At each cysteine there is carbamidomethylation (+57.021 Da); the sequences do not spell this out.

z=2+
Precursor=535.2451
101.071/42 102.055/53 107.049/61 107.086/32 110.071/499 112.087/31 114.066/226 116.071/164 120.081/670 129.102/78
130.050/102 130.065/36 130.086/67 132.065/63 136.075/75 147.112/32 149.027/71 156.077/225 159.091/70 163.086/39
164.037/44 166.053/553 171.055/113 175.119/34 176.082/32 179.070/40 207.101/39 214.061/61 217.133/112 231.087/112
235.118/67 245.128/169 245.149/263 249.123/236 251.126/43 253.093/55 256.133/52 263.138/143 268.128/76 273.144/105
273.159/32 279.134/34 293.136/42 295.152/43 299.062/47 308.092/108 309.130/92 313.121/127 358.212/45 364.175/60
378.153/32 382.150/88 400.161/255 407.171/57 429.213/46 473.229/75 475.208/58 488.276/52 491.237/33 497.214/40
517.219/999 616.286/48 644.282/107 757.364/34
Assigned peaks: 166.053 = y1 +M(ox), 313.121 = y2 +F, 400.161 = b3 +FDH, 497.214 = b4 +P, 644.282 = b5 +F, 757.364 = b6 +I, 102.055 = y1-CH4SO, 249.123 = y2-CH4SO, 382.150 = b3-H2O, 616.286 = a5, 358.212 = internal PFI, 110.071 = H immonium, 120.081 = F immonium
Peptide call: FDHPFIFM(ox)
Confidence in the match: 98%
Other possibilities: none
Chemical formula: C53H68N10O12S
Share of listed intensity explained: 37%
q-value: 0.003
Taxon: Rattus norvegicus
Precursor neutral mass: 1068.476 Da
Peptide ends: one end was not made by the enzyme

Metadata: Source organism: Rattus norvegicus. Conditions of this sample: method: nanoLC-MS/MS, data-dependent acquisition, label-free. Proteins were cut into peptides with trypsin.